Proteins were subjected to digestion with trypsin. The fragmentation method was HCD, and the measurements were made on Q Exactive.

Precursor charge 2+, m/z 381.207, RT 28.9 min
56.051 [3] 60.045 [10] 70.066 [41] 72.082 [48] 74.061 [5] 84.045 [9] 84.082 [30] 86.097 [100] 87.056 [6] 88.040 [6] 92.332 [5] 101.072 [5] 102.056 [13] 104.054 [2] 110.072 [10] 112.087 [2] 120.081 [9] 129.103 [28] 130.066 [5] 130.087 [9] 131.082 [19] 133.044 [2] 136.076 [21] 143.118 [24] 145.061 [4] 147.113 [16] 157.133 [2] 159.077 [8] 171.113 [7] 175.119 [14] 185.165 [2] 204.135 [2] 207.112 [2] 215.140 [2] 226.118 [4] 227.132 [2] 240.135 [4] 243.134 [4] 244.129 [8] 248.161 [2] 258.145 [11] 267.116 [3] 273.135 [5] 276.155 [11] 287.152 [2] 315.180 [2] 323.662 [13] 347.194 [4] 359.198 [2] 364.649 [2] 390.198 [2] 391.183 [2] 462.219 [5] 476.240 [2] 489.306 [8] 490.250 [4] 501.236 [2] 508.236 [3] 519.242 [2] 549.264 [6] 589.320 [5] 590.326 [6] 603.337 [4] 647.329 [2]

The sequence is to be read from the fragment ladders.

Converting the precursor at m/z 381.207 (2+) to neutral mass gives 760.399 Da.

Series: y; read from: C-terminus; start: water plus a proton (19.018):
y1 147.113: +128.095 = K
y2 276.155: +129.042 = E
y3 391.183: +115.028 = D
y4 490.250: +99.067 = V
y5 603.337: +113.087 = L/I
Final y -> MH+: 158.07 = tentatively A + S, or G + T, order unknown

Putting the steps together: (158.07 Da)LVDEK. This is not a full sequence. Mass does not tell L from I, so L stands for either.

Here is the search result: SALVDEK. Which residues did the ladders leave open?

The gap of 158.07 is SA, calculated 158.069.
Calculated mass 760.397 Da; observed 760.399 Da.

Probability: 0.99
Peak labels: a1+ = 60.045 | imm. V = 72.082 | imm. E-H2O = 84.045 | imm. K-NH3 = 84.082 | imm. L/I = 86.097 | imm. D = 88.040 | imm. E = 102.056 | y1-H2O+ = 129.103 | y1-NH3+ = 130.087 | a2+ = 131.082 | y1+ = 147.113 | b2+ = 159.077 | y2-H2O+ = 258.145 | y2+ = 276.155 | y3+ = 391.183 | y4+ = 490.250 | y5+ = 603.337